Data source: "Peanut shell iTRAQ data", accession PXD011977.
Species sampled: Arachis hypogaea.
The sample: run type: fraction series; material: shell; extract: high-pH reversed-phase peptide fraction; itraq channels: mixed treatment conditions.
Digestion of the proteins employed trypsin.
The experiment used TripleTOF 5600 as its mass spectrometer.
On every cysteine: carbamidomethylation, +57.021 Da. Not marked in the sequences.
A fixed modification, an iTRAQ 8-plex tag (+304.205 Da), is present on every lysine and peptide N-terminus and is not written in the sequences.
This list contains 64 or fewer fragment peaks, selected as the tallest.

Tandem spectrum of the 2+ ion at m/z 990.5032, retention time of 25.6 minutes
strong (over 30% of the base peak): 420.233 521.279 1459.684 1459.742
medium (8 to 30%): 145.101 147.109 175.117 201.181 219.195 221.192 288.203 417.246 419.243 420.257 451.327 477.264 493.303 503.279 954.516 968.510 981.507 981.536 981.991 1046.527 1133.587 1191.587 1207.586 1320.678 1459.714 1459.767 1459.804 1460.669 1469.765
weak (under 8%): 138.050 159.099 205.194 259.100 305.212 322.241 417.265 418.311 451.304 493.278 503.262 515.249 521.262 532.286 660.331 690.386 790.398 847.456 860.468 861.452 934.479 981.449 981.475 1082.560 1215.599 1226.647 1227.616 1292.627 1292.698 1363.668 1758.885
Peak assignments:
- y1, 175.12
- y2, 288.20
- y3, 417.25
- y5, 660.33
- y8, 1046.53
- y13, 1459.71
- b1, 420.23
- b2, 521.28
- b6, 847.46
- b7, 934.48
- b9, 1207.59
- b10, 1320.68
- y4-NH3, 515.25
- b2-H2O, 503.28
- precursor-H2O++, 981.51
- precursor-NH3++, 981.99
- whole tag, 305.21
Proposed peptide: DTPATGSWSIQDELR - 0.99
Modified residues: only the fixed ones
Elemental formula: C78[13C]7H134N23[15N]O30
Monoisotopic mass: 1978.9903 Da
Precursor error: +0.8 ppm
Intensity explained: 41%
From protein: Protein KAKU4 (Ahy_B08g089639, A0A444XYE4)
Residues: 284-298
Order not fixed by the main ion series: P3-G6, W8-S9, Q11-D12